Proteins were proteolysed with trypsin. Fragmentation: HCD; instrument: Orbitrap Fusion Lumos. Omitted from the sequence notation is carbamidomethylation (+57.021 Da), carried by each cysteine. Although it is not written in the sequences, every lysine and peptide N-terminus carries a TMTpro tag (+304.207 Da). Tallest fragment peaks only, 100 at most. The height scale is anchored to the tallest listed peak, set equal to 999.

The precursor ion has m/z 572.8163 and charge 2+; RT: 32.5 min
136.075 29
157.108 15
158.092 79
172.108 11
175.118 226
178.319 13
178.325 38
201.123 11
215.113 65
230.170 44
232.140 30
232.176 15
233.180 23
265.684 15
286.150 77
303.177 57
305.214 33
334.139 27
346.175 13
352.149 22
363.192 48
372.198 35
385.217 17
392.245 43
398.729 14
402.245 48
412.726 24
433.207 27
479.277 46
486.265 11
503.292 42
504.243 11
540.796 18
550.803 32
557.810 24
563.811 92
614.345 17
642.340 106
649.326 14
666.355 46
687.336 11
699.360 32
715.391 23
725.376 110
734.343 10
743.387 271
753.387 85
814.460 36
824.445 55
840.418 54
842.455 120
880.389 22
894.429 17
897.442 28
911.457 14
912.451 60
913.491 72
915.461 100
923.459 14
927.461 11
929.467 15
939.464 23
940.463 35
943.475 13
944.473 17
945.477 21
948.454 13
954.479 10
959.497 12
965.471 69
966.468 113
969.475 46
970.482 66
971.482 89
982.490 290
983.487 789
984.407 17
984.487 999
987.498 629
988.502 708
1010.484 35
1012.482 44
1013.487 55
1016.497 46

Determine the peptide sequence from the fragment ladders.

The precursor ion at m/z 572.8163 carries charge 2+, so its neutral mass is 1143.618 Da.

y series, C-terminal end first, starting from the mass of water plus a proton (19.018):
y1 175.118: +156.100 = R
y2 232.140: +57.022 = G
y3 303.177: +71.037 = A
y4 402.245: +99.068 = V
y5 503.292: +101.047 = T
y6 666.355: +163.063 = Y
y7 753.387: +87.032 = S
From the last y ion to the whole peptide (MH+): 391.24 = S with the terminal +304.21

The b series is read from the N-terminus and starts from a proton (1.007):
b1 392.245: +391.238 = S with the terminal +304.21
b2 479.277: +87.032 = S
b3 642.340: +163.063 = Y
b4 743.387: +101.047 = T
b5 842.455: +99.068 = V
b6 913.491: +71.036 = A
The gap from the last b ion to the whole peptide (MH+, less water) is 213.12, which corresponds to a gap, perhaps G + R, or N + V

We match the spectrum to SSYTVAGR, calculated mass 1143.621 Da.

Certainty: 0.99
What each peak is: 743.387 is b4+; 175.118 is y1+; 842.455 is b5+; 725.376 is b4-H2O+; 642.340 is b3+; 563.811 is p-H2O++; 753.387 is y7+; 158.092 is y1-NH3+; 286.150 is y3-NH3+; 913.491 is b6+; 215.113 is y2-NH3+; 303.177 is y3+; 824.445 is b5-H2O+; 402.245 is y4+; 479.277 is b2+; 666.355 is y6+; 392.245 is b1+; 503.292 is y5+; 814.460 is a5+; 305.214 is cleaved tag; 232.140 is y2+; 136.075 is imm. Y; 334.139 is internal SYT-H2O; 715.391 is a4+; 352.149 is internal SYT; 614.345 is a3+; 385.217 is y4-NH3+; 157.108 is y1-H2O+; 649.326 is y6-NH3+; 486.265 is y5-NH3+